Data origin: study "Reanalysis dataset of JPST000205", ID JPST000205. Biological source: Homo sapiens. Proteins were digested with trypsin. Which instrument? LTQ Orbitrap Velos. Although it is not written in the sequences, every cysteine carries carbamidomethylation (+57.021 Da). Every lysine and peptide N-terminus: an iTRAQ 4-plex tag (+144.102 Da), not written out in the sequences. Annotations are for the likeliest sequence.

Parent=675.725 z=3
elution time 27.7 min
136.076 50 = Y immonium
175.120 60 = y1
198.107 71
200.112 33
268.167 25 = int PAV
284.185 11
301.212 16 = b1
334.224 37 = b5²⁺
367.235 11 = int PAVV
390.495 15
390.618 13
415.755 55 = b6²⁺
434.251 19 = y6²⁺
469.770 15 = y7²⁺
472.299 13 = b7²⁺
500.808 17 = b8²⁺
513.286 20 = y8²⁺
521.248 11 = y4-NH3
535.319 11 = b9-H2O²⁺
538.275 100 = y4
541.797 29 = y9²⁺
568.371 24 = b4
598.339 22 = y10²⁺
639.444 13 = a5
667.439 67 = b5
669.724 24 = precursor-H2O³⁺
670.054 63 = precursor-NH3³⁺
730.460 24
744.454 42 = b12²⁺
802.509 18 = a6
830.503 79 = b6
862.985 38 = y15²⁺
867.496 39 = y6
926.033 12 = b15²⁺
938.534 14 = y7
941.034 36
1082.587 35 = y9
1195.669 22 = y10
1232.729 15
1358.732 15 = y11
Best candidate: RPAVVYIGSAGKPHER (high)
Mods: only the fixed ones | Intensity explained: 82% | Backbone bonds with an ion: 10 of 15 | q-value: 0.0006 | Source protein: Probable ATP-dependent RNA helicase DDX23 (DDX23, Q9BUQ8) | Residues: 623-638